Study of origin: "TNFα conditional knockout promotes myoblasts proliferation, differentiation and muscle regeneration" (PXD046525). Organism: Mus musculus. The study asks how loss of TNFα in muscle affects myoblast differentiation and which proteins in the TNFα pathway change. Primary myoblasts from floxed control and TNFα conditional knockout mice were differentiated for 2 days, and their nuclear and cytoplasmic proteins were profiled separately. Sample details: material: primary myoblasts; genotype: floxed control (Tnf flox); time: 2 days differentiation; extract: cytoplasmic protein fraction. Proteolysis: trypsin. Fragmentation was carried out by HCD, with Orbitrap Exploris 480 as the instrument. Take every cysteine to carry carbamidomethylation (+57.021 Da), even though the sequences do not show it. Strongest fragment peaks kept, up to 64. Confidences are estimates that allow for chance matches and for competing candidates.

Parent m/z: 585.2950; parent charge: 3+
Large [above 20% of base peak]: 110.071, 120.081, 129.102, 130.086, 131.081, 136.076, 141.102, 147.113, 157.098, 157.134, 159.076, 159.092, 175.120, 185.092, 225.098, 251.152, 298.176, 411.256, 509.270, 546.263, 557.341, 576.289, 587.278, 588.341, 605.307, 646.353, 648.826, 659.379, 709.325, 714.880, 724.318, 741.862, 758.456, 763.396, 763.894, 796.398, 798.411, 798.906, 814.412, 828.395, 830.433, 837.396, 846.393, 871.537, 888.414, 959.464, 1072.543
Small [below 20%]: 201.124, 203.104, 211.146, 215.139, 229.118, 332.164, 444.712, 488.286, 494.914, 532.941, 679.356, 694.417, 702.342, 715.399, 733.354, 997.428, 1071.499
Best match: SALWSHLLHYQENR (probable)
Calculated monoisotopic mass: 1752.8696 Da
Mass error: -3.7 ppm
Matched intensity: 35%
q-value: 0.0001
From protein: DENN domain-containing protein 5A (Dennd5a, Q6PAL8)
Residues: 815-828
Organism: Mus musculus
Observed mass: 1752.863 Da
Stretches of unproven order: S1-A2, Q11-E12
Peak annotations:
110.07  H immonium
131.08  a2+
136.08  Y immonium
159.08  b2+
159.09  W immonium
175.12  y1+
494.91  y11+++
546.26  y4+
605.31  y9++
648.83  y10++
709.33  y5+
733.35  b12++
741.86  y11++
798.41  y12++
798.91  y12++ 13C
846.39  y6+
959.46  y7+
1072.54  y8+
Another precursor seems to contribute: SPILVATAVAAR/2 at m/z 584.86, with b2+ 185.09, b3+ 298.18, y7+ 659.38, y8+ 758.46, y9+ 871.54